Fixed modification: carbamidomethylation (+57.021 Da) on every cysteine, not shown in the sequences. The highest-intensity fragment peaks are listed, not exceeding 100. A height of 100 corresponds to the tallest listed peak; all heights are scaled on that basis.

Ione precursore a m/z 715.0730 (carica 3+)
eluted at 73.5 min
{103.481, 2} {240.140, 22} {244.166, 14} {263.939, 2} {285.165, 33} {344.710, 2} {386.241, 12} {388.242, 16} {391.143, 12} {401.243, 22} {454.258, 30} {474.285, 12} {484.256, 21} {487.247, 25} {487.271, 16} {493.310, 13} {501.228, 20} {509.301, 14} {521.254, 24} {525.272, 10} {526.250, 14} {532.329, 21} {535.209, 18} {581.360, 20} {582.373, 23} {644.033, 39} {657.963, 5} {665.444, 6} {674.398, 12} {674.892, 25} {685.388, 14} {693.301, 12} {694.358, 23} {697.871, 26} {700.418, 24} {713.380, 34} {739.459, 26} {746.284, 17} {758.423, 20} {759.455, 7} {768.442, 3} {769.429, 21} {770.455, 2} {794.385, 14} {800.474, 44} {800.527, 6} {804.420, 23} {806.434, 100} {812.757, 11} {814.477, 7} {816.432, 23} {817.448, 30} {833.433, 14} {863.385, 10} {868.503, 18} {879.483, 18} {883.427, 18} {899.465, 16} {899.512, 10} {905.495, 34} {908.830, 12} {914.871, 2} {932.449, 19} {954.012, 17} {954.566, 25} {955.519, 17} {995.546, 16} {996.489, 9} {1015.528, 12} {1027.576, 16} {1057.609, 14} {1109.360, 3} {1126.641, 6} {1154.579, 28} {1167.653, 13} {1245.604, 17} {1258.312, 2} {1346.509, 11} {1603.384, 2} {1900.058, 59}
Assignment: KSIGPFAVPEVIHWAPGLPK - 0.85
Modified residues: none
Chemical formula: C104H159N25O24
Theoretical neutral mass: 2142.1990 Da
Precursor error: -0.8 ppm
Share of listed intensity explained: 13%
Cleavages seen: 5 of 19
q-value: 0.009
Protein: Acetyl-coenzyme A synthetase (CHLRE_07g353450v5, A8JFR9)
Residues: 605-624
Taxon: Chlamydomonas reinhardtii
Measured neutral mass: 2142.197 Da
Peaks accounted for: 244.166 y2 | 386.241 b4 | 768.442 y7 | 800.474 b8 | 879.483 y16^2 | 905.495 y8 | 1900.058 b18

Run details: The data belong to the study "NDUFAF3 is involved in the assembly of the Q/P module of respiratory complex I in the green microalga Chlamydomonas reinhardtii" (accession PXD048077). Sample from Chlamydomonas reinhardtii. The study asks how mitochondrial complex I, including the ferredoxin bridge and carbonic anhydrase domain, is assembled in Chlamydomonas reinhardtii, focusing on the assembly factor NDUFAF3. Mitochondria from a strain with C-terminally 3xFLAG-tagged NDUFAF3 were used for anti-FLAG immunoprecipitations, compared with wild-type mitochondria. Protein G immunoprecipitations with or without TYKY antibodies were also run, and interacting proteins were identified by mass spectrometry. Sample conditions: material: purified mitochondria; extract: immunoprecipitation eluate. The peptides result from digestion with trypsin. Data were collected on Q Exactive.